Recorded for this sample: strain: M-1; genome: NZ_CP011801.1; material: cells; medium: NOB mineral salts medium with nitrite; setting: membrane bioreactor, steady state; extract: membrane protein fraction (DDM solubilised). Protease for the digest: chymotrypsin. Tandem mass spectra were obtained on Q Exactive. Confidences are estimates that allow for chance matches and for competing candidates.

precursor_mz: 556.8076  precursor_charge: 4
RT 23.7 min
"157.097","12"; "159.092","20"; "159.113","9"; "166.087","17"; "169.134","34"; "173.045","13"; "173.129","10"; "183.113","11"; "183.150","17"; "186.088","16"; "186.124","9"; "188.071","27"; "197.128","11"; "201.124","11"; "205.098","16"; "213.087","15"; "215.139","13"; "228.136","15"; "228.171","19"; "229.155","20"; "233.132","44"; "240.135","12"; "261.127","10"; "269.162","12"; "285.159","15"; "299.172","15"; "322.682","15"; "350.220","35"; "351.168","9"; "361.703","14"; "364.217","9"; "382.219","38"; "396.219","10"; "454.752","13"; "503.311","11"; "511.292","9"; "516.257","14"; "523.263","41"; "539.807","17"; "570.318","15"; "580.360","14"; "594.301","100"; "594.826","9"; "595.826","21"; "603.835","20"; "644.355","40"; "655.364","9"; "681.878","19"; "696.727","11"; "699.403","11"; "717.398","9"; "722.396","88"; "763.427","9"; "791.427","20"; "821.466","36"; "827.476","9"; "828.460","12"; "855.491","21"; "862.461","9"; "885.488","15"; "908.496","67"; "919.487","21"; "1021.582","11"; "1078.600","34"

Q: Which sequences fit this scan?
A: M[+15.9949]LIRNFAGVQGLSVKAGRQY
Chance of being right: 0.99

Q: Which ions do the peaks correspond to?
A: 157.097 = int(GV); 173.129 = int(LS-CO); 183.113 = int(LS-H2O); 186.088 = int(QG); 197.128 = b2-CH4SO; 201.124 = int(LS); 228.136 = int(VQ); 228.171 = int(VK); 233.132 = a2; 261.127 = b2; 285.159 = int(GVQ); 299.172 = int(QGL); 322.682 = b5++; 361.703 = y6++; 396.219 = b6++; 454.752 = y8++; 511.292 = y9++; 523.263 = y4; 539.807 = y10++; 580.360 = b5-CH4SO; 594.301 = y5; 594.826 = y11-H2O++; 603.835 = y11++; 644.355 = b5; 655.364 = y18+++; 681.878 = y13++; 717.398 = y14++; 722.396 = y6; 763.427 = a6; 791.427 = b6; 821.466 = y7; 855.491 = b8-CH4SO; 862.461 = b7; 908.496 = y8; 919.487 = b8; 1021.582 = y9; 1078.600 = y10

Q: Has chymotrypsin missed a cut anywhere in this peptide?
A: n = 3; after L2, F6 and L12.